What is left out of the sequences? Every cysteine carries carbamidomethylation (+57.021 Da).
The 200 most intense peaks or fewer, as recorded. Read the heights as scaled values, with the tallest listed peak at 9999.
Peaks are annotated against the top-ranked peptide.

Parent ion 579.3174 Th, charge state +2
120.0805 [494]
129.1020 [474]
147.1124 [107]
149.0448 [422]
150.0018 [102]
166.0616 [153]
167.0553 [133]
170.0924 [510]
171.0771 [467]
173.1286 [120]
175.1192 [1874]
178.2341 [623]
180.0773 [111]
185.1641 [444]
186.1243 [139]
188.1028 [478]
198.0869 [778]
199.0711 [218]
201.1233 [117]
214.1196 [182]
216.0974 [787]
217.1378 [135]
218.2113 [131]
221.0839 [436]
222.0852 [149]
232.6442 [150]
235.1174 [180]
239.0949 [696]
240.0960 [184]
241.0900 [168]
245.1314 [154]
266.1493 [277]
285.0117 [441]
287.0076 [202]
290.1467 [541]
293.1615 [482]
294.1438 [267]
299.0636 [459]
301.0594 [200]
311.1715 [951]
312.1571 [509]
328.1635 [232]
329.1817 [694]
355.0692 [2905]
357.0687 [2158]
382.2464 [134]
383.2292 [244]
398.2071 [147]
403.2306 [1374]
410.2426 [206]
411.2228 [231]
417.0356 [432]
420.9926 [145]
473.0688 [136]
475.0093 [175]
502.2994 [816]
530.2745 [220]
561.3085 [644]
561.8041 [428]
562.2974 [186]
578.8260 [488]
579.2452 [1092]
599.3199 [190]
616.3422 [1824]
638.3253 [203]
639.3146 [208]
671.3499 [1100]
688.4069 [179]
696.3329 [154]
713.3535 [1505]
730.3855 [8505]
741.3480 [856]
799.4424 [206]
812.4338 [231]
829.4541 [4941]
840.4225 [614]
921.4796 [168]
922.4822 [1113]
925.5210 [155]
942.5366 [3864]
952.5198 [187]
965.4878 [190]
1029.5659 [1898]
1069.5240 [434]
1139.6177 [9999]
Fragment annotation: 175.1192 = y1 +R | 290.1467 = y2 +D | 403.2306 = y3 +L | 502.2994 = y4 +V | 616.3422 = y5 +N | 730.3855 = y6 +N | 829.4541 = y7 +V | 942.5366 = y8 +L | 1029.5659 = y9 +S | 216.0974 = b2 +QS | 329.1817 = b3 +L | 599.3199 = y5-NH3 | 713.3535 = y6-NH3 | 812.4338 = y7-NH3 | 198.0869 = b2-H2O | 199.0711 = b2-NH3 | 311.1715 = b3-H2O | 312.1571 = b3-NH3 | 410.2426 = b4-H2O | 411.2228 = b4-NH3 | 638.3253 = b6-H2O | 639.3146 = b6-NH3 | 188.1028 = a2 | 173.1286 = internal SL-CO | 186.1243 = internal VN-CO | 201.1233 = internal SL | 214.1196 = internal VN | 328.1635 = internal VNN
Rank 1: QSLVNNVLDR
Chance of being right: 99%
Modifications: none | Chemical formula: C48H84N16O17 | Cleavages seen: 9 of 9 | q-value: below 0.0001 | Source protein: Nucleolar protein 9 (LOC113494430, A0A7E5VJV3) | Residues: 67-76 | Taxon: Trichoplusia ni | Order taken from the database: none

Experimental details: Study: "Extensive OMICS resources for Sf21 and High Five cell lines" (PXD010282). The study covers Spodoptera frugiperda and Trichoplusia ni. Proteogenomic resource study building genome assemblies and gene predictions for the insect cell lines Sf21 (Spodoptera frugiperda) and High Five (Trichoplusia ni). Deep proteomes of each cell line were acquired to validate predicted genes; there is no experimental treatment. Sample conditions: strain: High Five; material: cells; extract: tryptic peptides, high pH reversed-phase prefractionated; method: MaxQuant Andromeda peak list, HCD FTMS. Digestion enzyme: trypsin. Note that fragments of known charge are reported as if singly charged.